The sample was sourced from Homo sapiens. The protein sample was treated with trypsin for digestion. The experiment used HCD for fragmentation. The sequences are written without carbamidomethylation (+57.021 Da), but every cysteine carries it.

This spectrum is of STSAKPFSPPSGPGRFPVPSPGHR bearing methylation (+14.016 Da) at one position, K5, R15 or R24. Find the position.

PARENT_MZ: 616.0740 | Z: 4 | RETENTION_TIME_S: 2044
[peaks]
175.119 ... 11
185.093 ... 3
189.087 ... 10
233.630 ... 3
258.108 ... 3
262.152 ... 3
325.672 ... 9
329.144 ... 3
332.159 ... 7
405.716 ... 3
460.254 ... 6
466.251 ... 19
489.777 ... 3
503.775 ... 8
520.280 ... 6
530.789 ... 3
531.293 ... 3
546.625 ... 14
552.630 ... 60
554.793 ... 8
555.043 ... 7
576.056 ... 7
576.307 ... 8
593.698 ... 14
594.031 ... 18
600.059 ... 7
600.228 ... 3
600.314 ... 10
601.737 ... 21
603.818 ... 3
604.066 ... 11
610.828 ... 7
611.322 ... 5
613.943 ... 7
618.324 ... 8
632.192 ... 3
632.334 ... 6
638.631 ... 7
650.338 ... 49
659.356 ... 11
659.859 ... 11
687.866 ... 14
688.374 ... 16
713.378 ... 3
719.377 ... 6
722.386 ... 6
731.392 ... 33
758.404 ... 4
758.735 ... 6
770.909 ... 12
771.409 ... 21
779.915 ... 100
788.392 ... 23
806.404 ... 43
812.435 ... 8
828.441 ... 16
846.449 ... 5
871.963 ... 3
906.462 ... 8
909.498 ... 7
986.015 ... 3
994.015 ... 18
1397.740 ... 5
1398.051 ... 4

y1 at 175.119, y4 at 466.251 and y6 at 650.338 will fit R15 but will not fit R24. ion(s): y16^3 at 552.630, y15^2 at 779.915 and b8 at 806.404 | fits: R15 | does not fit: K5. The modification lies on R15, hence STSAKPFSPPSGPGR(+14.02)FPVPSPGHR.

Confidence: 99%
Peaks accounted for: 175.119 y1; 466.251 y4; 233.630 y4^2; 650.338 y6; 325.672 y6^2; 846.449 y8; 610.828 y11^2; 659.356 y12^2; 687.866 y13^2; 731.392 y14^2; 779.915 y15^2; 520.280 y15^3; 828.441 y16^2; 552.630 y16^3; 871.963 y17^2; 994.015 y19^2; 758.404 y22^3; 189.087 b2; 719.377 b7; 806.404 b8; 906.462 b18^2; 632.334 y6-H2O; 722.386 y14-H2O^2; 770.909 y15-H2O^2; 771.409 y15-NH3^2; 258.108 b3-H2O; 329.144 b4-H2O; 788.392 b8-H2O; 185.093 internal SP; 332.159 internal PFS; 460.254 internal KPFS; 659.859 y12^2+i; 688.374 y13^2+i; 758.735 y22^3+i